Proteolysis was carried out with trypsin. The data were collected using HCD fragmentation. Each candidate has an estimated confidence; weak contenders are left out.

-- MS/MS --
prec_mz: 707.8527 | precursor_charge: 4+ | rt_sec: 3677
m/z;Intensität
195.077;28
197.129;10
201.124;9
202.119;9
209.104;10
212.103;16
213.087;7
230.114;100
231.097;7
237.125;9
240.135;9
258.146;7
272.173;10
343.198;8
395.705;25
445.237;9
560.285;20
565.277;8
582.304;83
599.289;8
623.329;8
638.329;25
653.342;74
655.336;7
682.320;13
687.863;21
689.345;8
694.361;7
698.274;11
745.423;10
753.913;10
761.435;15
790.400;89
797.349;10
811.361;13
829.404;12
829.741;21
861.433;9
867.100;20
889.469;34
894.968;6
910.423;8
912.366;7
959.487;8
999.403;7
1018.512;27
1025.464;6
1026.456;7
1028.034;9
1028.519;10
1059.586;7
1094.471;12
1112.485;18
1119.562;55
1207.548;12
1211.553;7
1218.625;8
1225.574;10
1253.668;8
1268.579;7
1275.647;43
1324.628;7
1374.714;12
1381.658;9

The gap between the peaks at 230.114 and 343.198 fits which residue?
The spacing comes out at 113.084. That corresponds to leucine or isoleucine (L/I), residue mass 113.084.

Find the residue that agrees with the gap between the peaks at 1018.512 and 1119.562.
The gap is 101.050, which matches threonine (T), residue mass 101.048.

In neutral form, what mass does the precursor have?
Subtract 1.00728 from the m/z and multiply the result by 4: 2827.382 Da.

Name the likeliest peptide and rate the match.
TQIDSTQHEVDSLVGVTEVHAPFYR
Confidence: 0.99

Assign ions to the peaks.
m/z 582.304: y4
m/z 653.342: y5 +A
m/z 790.400: y6 +H
m/z 395.705: y6 2+
m/z 889.469: y7 +V
m/z 445.237: y7 2+
m/z 1018.512: y8 +E
m/z 1119.562: y9 +T
m/z 560.285: y9 2+
m/z 1218.625: y10 +V
m/z 1275.647: y11 +G
m/z 638.329: y11 2+
m/z 1374.714: y12 +V
m/z 687.863: y12 2+
m/z 894.968: y16 2+
m/z 959.487: y17 2+ +E
m/z 829.404: y22 3+
m/z 867.100: y23 3+ +I
m/z 230.114: b2 +TQ
m/z 343.198: b3 +I
m/z 565.277: y4-NH3
m/z 212.103: b2-H2O
m/z 213.087: b2-NH3
m/z 202.119: a2
m/z 201.124: int(SL)
m/z 209.104: int(HA)
m/z 231.097: int(TE)
m/z 240.135: int(GVT-H2O)
m/z 258.146: int(GVT)
m/z 829.741: y22 3+ iso1

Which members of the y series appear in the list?
y4, y5, y6, y7, y8, y9, y10, y11, y12, y16, y17, y22 and y23.